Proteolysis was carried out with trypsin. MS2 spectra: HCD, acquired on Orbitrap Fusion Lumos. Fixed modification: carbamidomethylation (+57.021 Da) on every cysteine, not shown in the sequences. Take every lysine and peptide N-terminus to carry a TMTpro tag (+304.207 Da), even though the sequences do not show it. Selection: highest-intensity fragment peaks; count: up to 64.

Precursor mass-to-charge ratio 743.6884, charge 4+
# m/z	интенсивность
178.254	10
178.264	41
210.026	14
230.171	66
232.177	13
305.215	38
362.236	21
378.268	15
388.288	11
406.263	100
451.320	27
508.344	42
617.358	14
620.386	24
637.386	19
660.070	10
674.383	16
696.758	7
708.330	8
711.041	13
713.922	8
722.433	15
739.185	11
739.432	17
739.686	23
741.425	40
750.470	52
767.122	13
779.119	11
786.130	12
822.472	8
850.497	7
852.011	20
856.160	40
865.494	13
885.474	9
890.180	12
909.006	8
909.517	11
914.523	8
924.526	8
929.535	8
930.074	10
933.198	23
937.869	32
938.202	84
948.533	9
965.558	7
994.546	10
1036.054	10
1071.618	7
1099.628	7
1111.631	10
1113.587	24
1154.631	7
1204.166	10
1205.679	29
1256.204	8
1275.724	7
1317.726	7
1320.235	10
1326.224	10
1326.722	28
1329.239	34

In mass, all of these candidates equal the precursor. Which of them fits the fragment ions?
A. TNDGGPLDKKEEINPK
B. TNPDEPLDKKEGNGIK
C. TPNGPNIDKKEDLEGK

C

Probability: 99%
Annotation:
| m/z | ion |
|---|---|
| 451.32 | y1 |
| 508.34 | y2 |
| 637.39 | y3 |
| 750.47 | y4 |
| 865.49 | y5 |
| 994.55 | y6 |
| 713.92 | y7 2+ |
| 930.07 | y8 2+ |
| 620.39 | y8 3+ |
| 856.16 | y15 3+ |
| 406.26 | b1 |
| 617.36 | b3 |
| 674.38 | b4 |
| 885.47 | b6 |
| 1113.59 | b8 |
| 660.07 | b10 3+ |
| 1111.63 | b12 2+ |
| 741.43 | b12 3+ |
| 779.12 | b13 3+ |
| 378.27 | a1 |
| 739.19 | precursor-H2O 4+ |
| 739.43 | precursor-NH3 4+ |
| 305.22 | whole tag |
| 739.69 | precursor-NH3 4+ M+1 |